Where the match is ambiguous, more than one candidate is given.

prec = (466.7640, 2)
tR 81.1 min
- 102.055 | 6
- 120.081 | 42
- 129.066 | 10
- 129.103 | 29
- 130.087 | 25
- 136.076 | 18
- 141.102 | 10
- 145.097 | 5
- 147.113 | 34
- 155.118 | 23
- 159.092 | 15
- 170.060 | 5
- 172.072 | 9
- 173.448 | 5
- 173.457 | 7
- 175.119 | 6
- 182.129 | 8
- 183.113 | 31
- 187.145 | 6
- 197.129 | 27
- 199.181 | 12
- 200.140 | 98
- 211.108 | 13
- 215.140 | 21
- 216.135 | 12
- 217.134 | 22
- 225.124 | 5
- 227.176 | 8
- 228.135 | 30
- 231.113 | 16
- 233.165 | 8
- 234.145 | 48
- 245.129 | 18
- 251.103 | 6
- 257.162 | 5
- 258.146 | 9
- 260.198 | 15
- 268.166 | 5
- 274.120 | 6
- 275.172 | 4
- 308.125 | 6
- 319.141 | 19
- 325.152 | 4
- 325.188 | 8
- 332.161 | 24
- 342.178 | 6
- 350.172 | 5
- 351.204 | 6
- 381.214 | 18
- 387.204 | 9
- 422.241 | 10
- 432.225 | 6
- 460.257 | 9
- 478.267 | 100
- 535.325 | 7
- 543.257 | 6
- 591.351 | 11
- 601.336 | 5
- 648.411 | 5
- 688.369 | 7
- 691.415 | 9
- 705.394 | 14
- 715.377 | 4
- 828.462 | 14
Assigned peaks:
147.113	y1 +K
234.145	y2 +S
381.214	y3 +F
478.267	y4 +P
591.351	y5 +L
705.394	y6 +N
228.135	b2 +NL
342.178	b3 +N
129.103	y1-H2O
130.087	y1-NH3
216.135	y2-H2O
460.257	y4-H2O
688.369	y6-NH3
211.108	b2-NH3
325.152	b3-NH3
200.140	a2
217.134	PF-CO internal
245.129	PF internal
325.188	NLP internal
332.161	PFS internal
120.081	immonium F
Candidate: NLNLPFSK (tentative, 50%); alternatively NINLPFSK (tentative, 50%)
The sequence fits with Ile and with Leu.

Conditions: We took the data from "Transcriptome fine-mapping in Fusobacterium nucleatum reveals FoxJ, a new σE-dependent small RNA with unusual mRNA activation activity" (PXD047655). The sample material stems from Fusobacterium nucleatum subsp. nucleatum ATCC 23726. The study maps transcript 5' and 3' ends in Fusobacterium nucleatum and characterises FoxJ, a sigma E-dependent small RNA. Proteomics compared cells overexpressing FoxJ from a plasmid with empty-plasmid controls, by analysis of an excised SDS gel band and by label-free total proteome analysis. Gel band excision with in-gel trypsin digestion, or reduction/alkylation, acetone precipitation, Lys-C/trypsin digestion of total protein; nanoLC-MS/MS on Orbitrap Fusion ETD with EASY-nLC 1000; MaxQuant label-free quantification. Conditions of this sample: strain: ATCC 23726; material: cells; genome: NZ_CP028109.1. The peptides result from digestion with trypsin. Mass spectrometer Orbitrap Fusion, fragmentation HCD.